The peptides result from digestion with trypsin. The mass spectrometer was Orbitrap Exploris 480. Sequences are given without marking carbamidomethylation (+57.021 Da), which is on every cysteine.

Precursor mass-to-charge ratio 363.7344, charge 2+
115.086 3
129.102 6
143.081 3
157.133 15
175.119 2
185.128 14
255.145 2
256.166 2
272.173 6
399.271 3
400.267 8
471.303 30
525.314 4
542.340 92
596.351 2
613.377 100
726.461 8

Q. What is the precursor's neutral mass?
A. It comes to 725.454 Da, via (m/z − 1.00728) × 2.

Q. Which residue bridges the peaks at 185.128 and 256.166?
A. A gap of 71.038 fits alanine (A), residue mass 71.037.

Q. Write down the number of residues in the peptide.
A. The peptide is 7 residues long.

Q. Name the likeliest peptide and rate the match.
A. IAAAKPR
Confidence: very strong, 99%

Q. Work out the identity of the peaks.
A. 175.119 (y1 +R); 272.173 (y2 +P); 400.267 (y3 +K); 471.303 (y4 +A); 542.340 (y5 +A); 613.377 (y6 +A); 185.128 (b2 +IA); 256.166 (b3 +A); 255.145 (y2-NH3); 525.314 (y5-NH3); 596.351 (y6-NH3); 157.133 (a2); 726.461 (precursor); 115.086 (internal AA-CO); 143.081 (internal AA)

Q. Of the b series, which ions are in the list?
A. b2 and b3.

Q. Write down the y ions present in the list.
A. y1, y2, y3, y4, y5 and y6.

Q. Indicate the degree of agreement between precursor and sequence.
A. The expected m/z is 363.7347, making the error -0.8 ppm.